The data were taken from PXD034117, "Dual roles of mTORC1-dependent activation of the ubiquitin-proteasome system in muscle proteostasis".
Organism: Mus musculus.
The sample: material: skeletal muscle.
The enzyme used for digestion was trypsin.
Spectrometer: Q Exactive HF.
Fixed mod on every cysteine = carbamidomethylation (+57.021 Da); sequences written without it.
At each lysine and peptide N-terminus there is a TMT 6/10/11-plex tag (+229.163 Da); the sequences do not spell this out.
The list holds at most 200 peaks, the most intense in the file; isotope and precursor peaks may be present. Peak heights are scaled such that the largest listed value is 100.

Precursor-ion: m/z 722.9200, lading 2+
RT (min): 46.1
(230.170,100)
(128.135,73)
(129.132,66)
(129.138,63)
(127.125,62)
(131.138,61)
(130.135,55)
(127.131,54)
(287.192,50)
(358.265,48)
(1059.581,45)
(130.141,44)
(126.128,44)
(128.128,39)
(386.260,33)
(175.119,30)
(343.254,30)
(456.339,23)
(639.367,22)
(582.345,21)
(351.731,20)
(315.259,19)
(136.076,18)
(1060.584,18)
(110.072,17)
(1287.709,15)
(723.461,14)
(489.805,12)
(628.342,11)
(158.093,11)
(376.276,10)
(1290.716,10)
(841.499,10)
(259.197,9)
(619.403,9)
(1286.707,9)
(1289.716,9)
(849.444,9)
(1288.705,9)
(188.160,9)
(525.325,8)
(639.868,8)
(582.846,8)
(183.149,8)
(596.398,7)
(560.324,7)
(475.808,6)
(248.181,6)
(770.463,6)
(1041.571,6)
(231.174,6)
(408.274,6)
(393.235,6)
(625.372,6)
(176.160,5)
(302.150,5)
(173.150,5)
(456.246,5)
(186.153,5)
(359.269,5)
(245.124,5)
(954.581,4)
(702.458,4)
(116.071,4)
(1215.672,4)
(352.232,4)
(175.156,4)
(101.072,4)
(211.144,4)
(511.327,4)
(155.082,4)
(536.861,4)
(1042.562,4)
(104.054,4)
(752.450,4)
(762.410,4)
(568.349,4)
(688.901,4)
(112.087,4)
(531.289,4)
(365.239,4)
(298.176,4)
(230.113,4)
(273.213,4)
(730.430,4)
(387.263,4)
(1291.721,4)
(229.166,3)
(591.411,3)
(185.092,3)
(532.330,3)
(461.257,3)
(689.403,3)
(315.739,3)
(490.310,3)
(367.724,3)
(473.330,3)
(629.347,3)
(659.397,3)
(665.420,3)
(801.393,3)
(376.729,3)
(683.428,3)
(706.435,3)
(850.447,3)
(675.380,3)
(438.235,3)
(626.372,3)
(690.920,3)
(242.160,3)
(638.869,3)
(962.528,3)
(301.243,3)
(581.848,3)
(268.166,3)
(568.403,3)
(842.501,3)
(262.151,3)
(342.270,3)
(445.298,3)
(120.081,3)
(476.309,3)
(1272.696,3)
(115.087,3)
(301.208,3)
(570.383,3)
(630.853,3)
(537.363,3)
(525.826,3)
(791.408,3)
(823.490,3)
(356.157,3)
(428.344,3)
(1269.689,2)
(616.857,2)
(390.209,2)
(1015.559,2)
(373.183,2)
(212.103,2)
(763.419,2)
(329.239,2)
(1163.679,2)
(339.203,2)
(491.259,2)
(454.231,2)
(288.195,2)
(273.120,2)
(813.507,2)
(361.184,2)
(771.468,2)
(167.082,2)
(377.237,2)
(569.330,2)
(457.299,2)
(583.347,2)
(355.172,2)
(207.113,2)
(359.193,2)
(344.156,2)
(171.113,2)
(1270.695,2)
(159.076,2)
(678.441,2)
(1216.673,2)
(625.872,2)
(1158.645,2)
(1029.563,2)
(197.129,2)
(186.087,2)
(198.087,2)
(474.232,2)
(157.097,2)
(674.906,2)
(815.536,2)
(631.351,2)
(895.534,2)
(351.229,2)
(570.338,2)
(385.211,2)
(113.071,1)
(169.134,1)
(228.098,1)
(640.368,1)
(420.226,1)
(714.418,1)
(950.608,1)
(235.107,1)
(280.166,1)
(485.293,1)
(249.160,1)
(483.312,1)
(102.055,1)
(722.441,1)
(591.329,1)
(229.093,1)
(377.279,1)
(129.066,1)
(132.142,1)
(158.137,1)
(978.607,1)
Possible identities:
1) GVPISSALTQSR, probability 0.99
Chemical formula: C59[13C]4H110N17[15N]O20
Calculated mass: 1443.8248 Da
Mass error: +0.4 ppm
Intensity explained: 62%
Source protein: Nascent polypeptide-associated complex subunit alpha, muscle-specific form (Naca, P70670)
Position in protein: 236-247
Species: Mus musculus
Stretches of unproven order: none
Annotation:
175.12,y1
262.15,y2
390.21,y3
491.26,y4
675.38,y6
762.41,y7
849.44,y8
962.53,y9
1059.58,y10
1158.65,y11
287.19,b1
386.26,b2
483.31,b3
596.40,b4
683.43,b5
770.46,b6
841.50,b7
954.58,b8
158.09,y1-NH3
245.12,y2-NH3
373.18,y3-NH3
474.23,y4-NH3
1041.57,y10-H2O
1042.56,y10-NH3
665.42,b5-H2O
752.45,b6-H2O
823.49,b7-H2O
259.20,a1
358.27,a2
568.40,a4
813.51,a7
280.17,int. PIS-H2O
298.18,int. PIS
359.19,int. ISSA
385.21,int. PISS
456.25,int. PISSA
569.33,int. PISSAL
101.07,imm. Q
112.09,imm. R-NH3
230.17,tag ion
126.13,tag reporter
127.13,tag reporter
127.13,tag reporter
128.13,tag reporter
128.14,tag reporter
129.13,tag reporter
129.14,tag reporter
130.14,tag reporter
130.14,tag reporter
131.14,tag reporter
132.14,tag reporter+i
231.17,tag ion+i
288.20,b1+i
359.27,a2+i
387.26,b2+i
570.34,int. PISSAL+i
763.42,y7+i
771.47,b6+i
842.50,b7+i
850.45,y8+i
1060.58,y10+i